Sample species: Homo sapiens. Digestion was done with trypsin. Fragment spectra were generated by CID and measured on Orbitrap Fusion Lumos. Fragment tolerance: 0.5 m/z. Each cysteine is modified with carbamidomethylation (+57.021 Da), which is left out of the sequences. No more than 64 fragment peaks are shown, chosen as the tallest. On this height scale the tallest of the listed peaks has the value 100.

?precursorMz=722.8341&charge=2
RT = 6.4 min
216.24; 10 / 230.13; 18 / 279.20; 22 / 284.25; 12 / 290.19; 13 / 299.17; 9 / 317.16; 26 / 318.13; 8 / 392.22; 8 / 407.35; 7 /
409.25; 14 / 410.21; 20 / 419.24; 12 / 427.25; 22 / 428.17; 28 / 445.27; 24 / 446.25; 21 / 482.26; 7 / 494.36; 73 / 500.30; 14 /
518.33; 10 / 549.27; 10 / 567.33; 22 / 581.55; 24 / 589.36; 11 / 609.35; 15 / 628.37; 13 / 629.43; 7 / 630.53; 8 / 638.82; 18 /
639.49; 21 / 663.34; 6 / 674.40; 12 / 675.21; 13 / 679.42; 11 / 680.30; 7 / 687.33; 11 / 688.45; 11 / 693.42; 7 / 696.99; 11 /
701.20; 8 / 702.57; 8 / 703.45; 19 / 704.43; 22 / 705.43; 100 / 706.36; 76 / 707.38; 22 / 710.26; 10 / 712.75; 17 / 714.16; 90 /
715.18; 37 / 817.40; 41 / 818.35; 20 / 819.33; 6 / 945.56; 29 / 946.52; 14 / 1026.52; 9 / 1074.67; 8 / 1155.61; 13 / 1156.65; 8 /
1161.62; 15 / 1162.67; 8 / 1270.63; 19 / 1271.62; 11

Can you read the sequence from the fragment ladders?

A precursor at m/z 722.8341 with charge 2+ means a neutral mass of 1443.654 Da.

y ladder from the C-terminus, baseline water + proton = 19.018:
y2 290.19: +271.17 = a gap that may be D + R (this step gives no order)
y3 419.24: +129.05 = E
y4 518.33: +99.09 = V
y5 589.36: +71.03 = A
y6 703.45: +114.09 = N
y7 817.40: +113.95 = N
y8 945.56: +128.16 = K/Q
y9 1074.67: +129.11 = E
y10 1161.62: +86.95 = S
From: last y ion; to: whole peptide (MH+); difference: 283.04 = a gap that may be P + W (this step gives no order)

We read the b series from the N-terminus, starting from a proton (1.007):
b? 284.25: +283.24 = a gap that may be P + W (this step gives no order)
b? 500.30: +216.05 = a gap that may be D + T, or E + S (this step gives no order)
b? 628.37: +128.07 = K/Q
b? 1026.52: +398.15 = an unread stretch
b? 1155.61: +129.09 = E
b? 1270.63: +115.02 = D
Last b ion to MH+ minus water: 156.02 = R

The steps fix <283.24>SE(K/Q)NNAVEDR, where a mass stands for residues that they leave open.

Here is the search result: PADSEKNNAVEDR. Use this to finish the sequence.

The gap of 283.24 is PAD, calculated 283.117.
The peptide's calculated mass is 1443.659 Da.

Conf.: 0.99
Matched peaks:
b3 284.25
y2 290.19
y7++ 409.25
y3 419.24
b5-H2O 482.26
b5 500.30
y4 518.33
y10++ 581.55
y5 589.36
b6 628.37
b6 13C 629.43
y11++ 638.82
y12++ 674.40
y6 703.45
prec-H2O++ 714.16
y7 817.40
y7 13C 818.35
y8 945.56
y8 13C 946.52
b10 1026.52
y9 1074.67
b11 1155.61
b11 13C 1156.65
y10 1161.62
y10 13C 1162.67
b12 1270.63
b12 13C 1271.62